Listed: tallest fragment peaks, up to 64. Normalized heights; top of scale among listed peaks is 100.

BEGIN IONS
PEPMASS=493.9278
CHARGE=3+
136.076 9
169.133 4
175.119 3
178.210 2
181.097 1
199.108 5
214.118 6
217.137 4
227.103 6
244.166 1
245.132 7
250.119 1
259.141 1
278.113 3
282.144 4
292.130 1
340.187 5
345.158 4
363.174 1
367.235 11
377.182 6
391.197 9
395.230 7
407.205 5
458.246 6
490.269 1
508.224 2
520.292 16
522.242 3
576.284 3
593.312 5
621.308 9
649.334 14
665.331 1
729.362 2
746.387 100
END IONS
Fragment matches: 175.119 y1 | 407.205 y3 | 520.292 y4 | 649.334 y5 | 746.387 y6 | 245.132 b2 | 458.246 b4 | 621.308 b5 | 259.141 y2-NH3 | 729.362 y6-NH3 | 217.137 a2 | 593.312 a5 | 199.108 int. PE-CO | 214.118 int. VN | 227.103 int. PE | 250.119 int. NY-CO | 278.113 int. NY | 340.187 int. IPE | 345.158 int. MVN | 377.182 int. VNY | 391.197 int. NYI | 490.269 int. VNYI | 508.224 int. MVNY | 136.076 imm Y
Putative peptide: LMVNYIPELMTR (very high, 99%)
Modified residues: none
Mass error: -0.7 ppm
Intensity explained: 85%

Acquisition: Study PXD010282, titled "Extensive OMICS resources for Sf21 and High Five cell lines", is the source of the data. Species in the dataset: Spodoptera frugiperda and Trichoplusia ni. Conditions of this sample: strain: High Five; material: cells; extract: tryptic peptides, high pH reversed-phase prefractionated; method: MaxQuant Andromeda peak list, HCD FTMS. For digestion, trypsin was used. These are deconvoluted peaks, so an ion of higher charge, the precursor included, can appear at its 1+ m/z.